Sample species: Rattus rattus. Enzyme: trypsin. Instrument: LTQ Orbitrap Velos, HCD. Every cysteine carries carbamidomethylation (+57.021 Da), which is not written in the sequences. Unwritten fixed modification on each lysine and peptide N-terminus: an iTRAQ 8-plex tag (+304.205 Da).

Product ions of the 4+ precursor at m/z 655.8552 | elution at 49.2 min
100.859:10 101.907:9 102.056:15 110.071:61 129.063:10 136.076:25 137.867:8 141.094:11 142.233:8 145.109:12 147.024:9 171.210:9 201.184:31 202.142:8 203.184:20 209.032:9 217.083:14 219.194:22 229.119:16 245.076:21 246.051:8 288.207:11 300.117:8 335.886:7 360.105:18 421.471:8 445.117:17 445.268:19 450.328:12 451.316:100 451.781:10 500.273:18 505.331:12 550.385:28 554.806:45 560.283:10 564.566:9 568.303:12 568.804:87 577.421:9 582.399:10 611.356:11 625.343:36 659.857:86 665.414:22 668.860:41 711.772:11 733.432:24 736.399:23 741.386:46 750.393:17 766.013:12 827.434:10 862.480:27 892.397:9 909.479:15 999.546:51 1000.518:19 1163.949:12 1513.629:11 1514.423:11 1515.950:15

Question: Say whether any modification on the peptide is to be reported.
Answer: None.

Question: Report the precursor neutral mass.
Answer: In daltons, 2619.392, from (m/z − 1.00728) × 4.

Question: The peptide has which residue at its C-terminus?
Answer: Lysine, symbol K.

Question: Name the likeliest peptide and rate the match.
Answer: SLLDEHHISYVIDEDVK
Certainty: near certain

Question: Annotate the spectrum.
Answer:
102.056  imm E
110.071  imm H
136.076  imm Y
217.083  int(DE-CO)
229.119  int(LD)
245.076  int(DE)
360.105  int(DED)
451.316  y1
500.273  b6++
505.331  b2
550.385  y2
568.804  b7++
625.343  b8++
659.857  b9-H2O++
665.414  y3
668.860  b9++
733.432  b4
741.386  b10-H2O++
750.393  b10++
862.480  b5
909.479  y5
999.546  b6

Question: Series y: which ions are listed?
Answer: y1, y2, y3 and y5.

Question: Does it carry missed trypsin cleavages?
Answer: There are none.

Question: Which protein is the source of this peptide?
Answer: Cytospin-A (Specc1l, Q2KN99, Rattus norvegicus), residues 469 to 485.

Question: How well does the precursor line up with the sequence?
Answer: The deviation from the calculated m/z of 655.8574 is -3.4 ppm.